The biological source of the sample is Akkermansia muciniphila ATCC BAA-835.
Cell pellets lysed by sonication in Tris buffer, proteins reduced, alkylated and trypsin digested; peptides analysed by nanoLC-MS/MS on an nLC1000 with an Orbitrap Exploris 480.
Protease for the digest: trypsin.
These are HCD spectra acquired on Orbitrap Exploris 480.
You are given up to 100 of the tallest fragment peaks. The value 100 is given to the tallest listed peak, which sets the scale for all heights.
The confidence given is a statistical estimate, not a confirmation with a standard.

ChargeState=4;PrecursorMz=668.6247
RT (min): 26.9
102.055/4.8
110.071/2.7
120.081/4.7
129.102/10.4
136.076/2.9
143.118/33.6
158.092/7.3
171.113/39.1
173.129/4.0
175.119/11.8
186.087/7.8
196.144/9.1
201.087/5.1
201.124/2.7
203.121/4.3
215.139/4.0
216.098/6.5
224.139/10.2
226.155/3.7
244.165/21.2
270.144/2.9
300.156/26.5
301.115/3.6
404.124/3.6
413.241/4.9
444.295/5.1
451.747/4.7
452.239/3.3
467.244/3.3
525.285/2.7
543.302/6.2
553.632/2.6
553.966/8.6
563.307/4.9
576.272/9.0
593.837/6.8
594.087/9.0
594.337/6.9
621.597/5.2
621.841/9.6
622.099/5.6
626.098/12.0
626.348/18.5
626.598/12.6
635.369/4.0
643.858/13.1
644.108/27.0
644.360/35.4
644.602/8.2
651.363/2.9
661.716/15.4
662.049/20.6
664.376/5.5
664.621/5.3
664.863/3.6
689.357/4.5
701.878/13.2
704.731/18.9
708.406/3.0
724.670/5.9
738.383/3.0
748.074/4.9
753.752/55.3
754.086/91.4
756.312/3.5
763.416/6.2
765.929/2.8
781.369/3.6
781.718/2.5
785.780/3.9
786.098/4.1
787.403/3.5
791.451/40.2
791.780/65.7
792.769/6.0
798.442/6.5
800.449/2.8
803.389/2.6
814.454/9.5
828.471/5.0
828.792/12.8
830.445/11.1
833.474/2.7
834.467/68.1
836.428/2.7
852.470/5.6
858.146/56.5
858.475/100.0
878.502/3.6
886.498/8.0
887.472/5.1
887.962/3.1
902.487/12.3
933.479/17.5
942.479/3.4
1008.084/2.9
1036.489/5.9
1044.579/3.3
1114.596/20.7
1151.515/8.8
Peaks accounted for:
mz,ion
175.119,y1
444.295,y4
644.360,y12 2+
701.878,y13 2+
765.929,y14 2+
814.454,y15 2+
543.302,y15 3+
878.502,y16 2+
661.716,y18 3+
704.731,y19 3+
753.752,y20 3+
791.451,y21 3+
593.837,y21 4+
834.467,y22 3+
626.098,y22 4+
858.146,y23 3+
643.858,y23 4+
171.113,b2
300.156,b3
413.241,b4
689.357,b6
1044.579,b9
635.369,b11 2+
830.445,b15 2+
553.966,b15 3+
1114.596,b20 2+
158.092,y1-NH3
143.118,a2
664.376,parent-NH3 4+
201.087,int AE
215.139,int TI
226.155,int KP
102.055,Imm-E
120.081,Imm-F
594.087,y21 4+ iso1
594.337,y21 4+ iso2
626.348,y22 4+ iso1
626.598,y22 4+ iso2
644.108,y23 4+ iso1
662.049,y18 3+ iso1
664.621,parent-NH3 4+ iso1
754.086,y20 3+ iso1
791.780,y21 3+ iso1
858.475,y23 3+ iso1
Best hit: VAELFEARKPKDACTIARVEGIVR, probability 0.99
Calculated monoisotopic mass: 2670.4639 Da; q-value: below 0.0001; Protein's organism: Akkermansia muciniphila